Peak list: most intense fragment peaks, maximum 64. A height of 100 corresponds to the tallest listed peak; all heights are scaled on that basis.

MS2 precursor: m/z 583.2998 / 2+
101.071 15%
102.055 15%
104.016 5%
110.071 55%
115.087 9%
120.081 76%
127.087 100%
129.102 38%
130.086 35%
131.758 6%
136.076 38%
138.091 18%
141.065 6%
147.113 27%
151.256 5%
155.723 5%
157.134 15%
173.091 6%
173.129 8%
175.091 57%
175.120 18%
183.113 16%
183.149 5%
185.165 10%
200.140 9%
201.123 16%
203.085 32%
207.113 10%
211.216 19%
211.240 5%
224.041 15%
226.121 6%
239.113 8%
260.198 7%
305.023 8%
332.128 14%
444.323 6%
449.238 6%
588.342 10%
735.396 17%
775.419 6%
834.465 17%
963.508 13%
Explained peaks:
Q immonium 101.071
E immonium 102.055
F immonium 120.081
y1-H2O+ 129.102
y1-NH3+ 130.086
y1+ 147.113
a2+ 175.091
b2+ 203.085
y2+ 260.198
b3+ 332.128
y5+ 588.342
y6+ 735.396
y7+ 834.465
y8+ 963.508
Best hit: AMEVFEQALK
Certainty: 0.99
Alternatives: none
PTMs: none | Elemental formula: C52H84N12O16S | Theoretical neutral mass: 1164.5849 Da | Mass error: +0.1 ppm | Cleavages seen: 6 of 9 | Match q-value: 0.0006 | From protein: Small ribosomal subunit protein uS7 (rpsG, P21469) | Residues: 58-67 | Organism: Bacillus subtilis | Measured neutral mass: 1164.585 Da | Order not fixed by the main ion series: A1-M2, E6-A8

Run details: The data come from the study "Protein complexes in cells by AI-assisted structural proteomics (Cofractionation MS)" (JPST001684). This sample is of Bacillus subtilis subsp. subtilis str. 168 origin. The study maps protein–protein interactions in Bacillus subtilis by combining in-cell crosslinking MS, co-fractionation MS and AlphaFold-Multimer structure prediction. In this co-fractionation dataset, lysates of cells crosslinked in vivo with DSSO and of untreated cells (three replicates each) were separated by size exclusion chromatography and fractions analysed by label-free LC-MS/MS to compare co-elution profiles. The digestion used trypsin. Mass spectrometer used: Q Exactive.